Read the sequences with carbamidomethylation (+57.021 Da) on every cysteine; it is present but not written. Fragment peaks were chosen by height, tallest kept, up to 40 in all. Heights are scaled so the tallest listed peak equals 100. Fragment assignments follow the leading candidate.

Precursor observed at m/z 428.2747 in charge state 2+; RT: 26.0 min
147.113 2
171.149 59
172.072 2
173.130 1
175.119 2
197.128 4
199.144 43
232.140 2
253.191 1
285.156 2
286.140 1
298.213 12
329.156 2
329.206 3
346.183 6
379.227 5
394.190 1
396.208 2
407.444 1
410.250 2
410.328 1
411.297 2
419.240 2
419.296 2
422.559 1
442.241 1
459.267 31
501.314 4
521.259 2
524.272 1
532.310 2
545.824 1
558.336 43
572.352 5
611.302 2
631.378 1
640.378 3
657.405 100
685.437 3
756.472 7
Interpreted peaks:
ion	m/z
a2	171.15
int. NG	172.07
y1	175.12
b2	199.14
y2	232.14
int. LNG	285.16
b3	298.21
y3-17	329.16
y6^2+	329.21
y3	346.18
int. VVVL	411.30
y4-17	442.24
y4	459.27
y5	558.34
y6-17	640.38
y6	657.41
y7	756.47
Candidate: VVVVLNGR [almost certain, 99%]
Elemental formula: C38H70N12O10
Monoisotopic mass: 854.5338 Da
Precursor mass error: +1.2 ppm
Cleavages seen: 7 of 7
Protein's organism: Toxoplasma gondii
Measured neutral mass: 854.535 Da
Residues whose order the peaks leave open: none

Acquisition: The origin of the sample is Toxoplasma gondii ME49. Conditions of this sample: extract: streptavidin enrichment of biotinylated proteins, in-gel tryptic digest. The protease here was trypsin.